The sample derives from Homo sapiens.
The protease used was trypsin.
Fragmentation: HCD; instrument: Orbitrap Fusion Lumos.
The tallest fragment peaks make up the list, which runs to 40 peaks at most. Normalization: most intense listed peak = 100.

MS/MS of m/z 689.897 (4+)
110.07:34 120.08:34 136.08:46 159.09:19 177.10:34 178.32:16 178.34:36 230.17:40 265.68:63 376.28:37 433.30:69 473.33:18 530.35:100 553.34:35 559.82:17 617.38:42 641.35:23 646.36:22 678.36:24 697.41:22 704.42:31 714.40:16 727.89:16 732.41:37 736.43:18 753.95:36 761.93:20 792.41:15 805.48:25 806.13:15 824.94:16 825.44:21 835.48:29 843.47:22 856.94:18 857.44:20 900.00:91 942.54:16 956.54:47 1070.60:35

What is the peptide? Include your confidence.
LYEGK(tmt)TK(tmt)EVYELLDSPGK(tmt) [99%]

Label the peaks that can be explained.
136.08: imm Y
230.17: tag ion
265.68: y3++
376.28: y1
433.30: y2
530.35: y3
617.38: y4
704.42: b8++
714.40: y5-H2O
732.41: y5
753.95: b9++
835.48: b10++
900.00: b11++
956.54: b12++
1070.60: b14++

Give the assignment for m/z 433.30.
For m/z 433.30, the assignment is y2: the last 2 residues (GK), charge 1+.

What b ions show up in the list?
b8, b9, b10, b11, b12 and b14.

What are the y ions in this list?
y1, y2, y3, y4 and y5.